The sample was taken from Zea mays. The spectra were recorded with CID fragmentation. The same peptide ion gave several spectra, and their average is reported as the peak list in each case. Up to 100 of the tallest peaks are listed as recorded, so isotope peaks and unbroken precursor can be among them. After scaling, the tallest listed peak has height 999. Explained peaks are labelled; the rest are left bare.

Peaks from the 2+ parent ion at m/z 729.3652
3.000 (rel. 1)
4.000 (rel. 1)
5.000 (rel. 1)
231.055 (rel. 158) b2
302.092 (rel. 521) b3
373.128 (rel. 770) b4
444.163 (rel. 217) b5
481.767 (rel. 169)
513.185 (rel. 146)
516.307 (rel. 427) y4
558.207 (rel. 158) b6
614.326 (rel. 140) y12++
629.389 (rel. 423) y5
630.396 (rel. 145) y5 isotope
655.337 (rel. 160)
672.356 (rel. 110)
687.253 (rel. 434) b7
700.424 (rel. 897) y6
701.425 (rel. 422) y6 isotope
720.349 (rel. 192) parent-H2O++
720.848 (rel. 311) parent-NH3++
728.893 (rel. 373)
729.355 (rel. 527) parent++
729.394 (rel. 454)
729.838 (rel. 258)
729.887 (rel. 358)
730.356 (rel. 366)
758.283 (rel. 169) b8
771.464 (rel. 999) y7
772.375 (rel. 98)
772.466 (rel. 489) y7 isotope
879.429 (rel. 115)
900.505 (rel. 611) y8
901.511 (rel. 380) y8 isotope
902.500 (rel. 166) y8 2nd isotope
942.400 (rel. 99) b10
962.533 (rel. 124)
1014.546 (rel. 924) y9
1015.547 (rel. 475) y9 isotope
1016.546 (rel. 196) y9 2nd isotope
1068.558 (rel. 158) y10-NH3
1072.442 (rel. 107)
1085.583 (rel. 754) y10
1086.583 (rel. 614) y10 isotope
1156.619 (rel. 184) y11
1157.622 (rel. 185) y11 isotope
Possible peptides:
#1 DDAAANEAALELVR	near certain, 99%
Formula: C60H100N18O24; Calculated mass: 1456.7158 Da; Source protein: Malate synthase, glyoxysomal (LIP, P49081); Residues: 348-361; Order taken from the database: E11-R14